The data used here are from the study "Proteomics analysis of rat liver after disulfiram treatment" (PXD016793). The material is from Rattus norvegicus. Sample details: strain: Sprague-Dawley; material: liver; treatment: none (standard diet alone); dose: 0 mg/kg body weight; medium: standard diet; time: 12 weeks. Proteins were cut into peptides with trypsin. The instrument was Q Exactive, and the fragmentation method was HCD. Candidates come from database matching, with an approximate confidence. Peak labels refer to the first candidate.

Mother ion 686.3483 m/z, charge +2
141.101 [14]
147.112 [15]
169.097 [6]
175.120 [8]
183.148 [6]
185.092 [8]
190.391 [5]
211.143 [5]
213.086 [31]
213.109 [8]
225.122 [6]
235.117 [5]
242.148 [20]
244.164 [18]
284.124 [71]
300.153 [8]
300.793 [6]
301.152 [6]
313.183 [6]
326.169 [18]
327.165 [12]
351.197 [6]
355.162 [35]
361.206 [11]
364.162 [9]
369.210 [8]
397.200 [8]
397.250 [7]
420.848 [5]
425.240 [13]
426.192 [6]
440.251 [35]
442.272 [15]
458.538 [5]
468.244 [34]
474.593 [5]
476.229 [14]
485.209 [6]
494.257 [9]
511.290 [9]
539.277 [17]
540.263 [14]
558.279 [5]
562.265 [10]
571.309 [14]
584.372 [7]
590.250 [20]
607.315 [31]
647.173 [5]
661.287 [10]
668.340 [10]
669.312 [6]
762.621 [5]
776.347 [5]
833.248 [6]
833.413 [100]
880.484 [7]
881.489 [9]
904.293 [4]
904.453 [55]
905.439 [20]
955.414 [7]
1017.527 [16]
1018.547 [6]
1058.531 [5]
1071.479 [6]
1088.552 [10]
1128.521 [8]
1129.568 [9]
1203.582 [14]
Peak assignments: y1 at 147.112 | y2 at 244.164 | y5 at 607.315 | y7 at 833.413 | y8 at 904.453 | y9 at 1017.527 | y10 at 1088.552 | y11 at 1203.582 | b2 at 169.097 | b3 at 284.124 | b4 at 355.162 | b5 at 468.244 | b6 at 539.277 | b11 at 1128.521 | a2 at 141.101 | a4 at 327.165 | a5 at 440.251 | int. PN(+0.98)-CO at 185.092 | int. PN(+0.98) at 213.086 | int. HP at 235.117 | int. N(+0.98)AL at 300.153 | int. PEH at 364.162 | int. PEPEH at 590.250
Call: APN(+0.98)ALAPEPEHPK
Confidence in the match: 99%
Close rivals: -
Elemental formula: C61H94N16O20
Theoretical neutral mass: 1370.6830 Da
Mass error: -0.7 ppm
Share of listed intensity explained: 59%
Backbone bonds with an ion: 8 of 12
Protein: Adenylate kinase 2, mitochondrial (Ak2, A6ISG8)
Taxon: Rattus norvegicus
Observed mass: 1370.682 Da